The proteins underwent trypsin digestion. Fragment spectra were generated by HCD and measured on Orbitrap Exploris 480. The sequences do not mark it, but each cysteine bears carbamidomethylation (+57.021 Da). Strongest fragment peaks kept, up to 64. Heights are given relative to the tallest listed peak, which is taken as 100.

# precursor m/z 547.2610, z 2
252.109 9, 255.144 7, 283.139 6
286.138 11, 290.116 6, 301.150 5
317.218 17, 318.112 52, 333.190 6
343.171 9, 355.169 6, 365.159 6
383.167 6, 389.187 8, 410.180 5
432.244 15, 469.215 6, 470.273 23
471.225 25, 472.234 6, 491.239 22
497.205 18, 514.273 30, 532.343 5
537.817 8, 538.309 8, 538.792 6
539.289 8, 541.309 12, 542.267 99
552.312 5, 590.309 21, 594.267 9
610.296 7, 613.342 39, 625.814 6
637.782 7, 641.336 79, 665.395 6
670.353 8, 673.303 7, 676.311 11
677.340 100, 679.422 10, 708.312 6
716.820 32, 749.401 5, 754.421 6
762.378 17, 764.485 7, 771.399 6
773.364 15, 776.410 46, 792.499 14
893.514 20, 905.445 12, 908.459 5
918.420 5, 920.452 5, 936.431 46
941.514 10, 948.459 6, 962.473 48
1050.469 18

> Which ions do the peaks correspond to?
491.239 y4
590.309 y5
677.340 y6
776.410 y7
905.445 y8
962.473 y9
318.112 b3
290.116 a3
283.139 internal SVN-H2O
286.138 internal GEV
301.150 internal SVN

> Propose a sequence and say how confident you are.
MGEVSVNAMR - 0.99
Probably mixed in: AAEGEKLGLTEAPTPR, charge 3, m/z 547.29; its peaks: y4 470.273, y5 541.309, y6 670.353, y7 771.399